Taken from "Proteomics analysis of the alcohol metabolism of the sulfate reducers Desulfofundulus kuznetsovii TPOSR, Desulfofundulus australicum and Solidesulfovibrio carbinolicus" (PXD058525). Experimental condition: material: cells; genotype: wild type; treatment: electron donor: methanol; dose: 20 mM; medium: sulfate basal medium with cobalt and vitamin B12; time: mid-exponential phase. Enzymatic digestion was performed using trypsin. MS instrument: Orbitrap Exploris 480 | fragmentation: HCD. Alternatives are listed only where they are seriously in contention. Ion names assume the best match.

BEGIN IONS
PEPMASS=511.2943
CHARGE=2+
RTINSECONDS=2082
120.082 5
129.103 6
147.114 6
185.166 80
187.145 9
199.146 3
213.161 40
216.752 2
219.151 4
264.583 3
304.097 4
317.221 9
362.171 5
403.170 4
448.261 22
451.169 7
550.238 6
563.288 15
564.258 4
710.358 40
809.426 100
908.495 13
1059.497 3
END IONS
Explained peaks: 147.114 y(1) | 317.221 y(3) | 448.261 y(4) | 563.288 y(5) | 710.358 y(6) | 809.426 y(7) | 908.495 y(8) | 213.161 b(2) | 129.103 y(1)-H2O | 185.166 a(2) | 199.146 int VV | 304.097 int DMG | 362.171 int VFD | 451.169 int FDMG | 120.082 imm. F
Interpretation: LVVFDMGIK [99%]
PTMs: none | Calculated mass: 1020.5678 Da | Precursor error: +6.1 ppm | Share of listed intensity explained: 91% | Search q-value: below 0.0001 | Observed mass: 1020.574 Da | Stretches of unproven order: G7-I8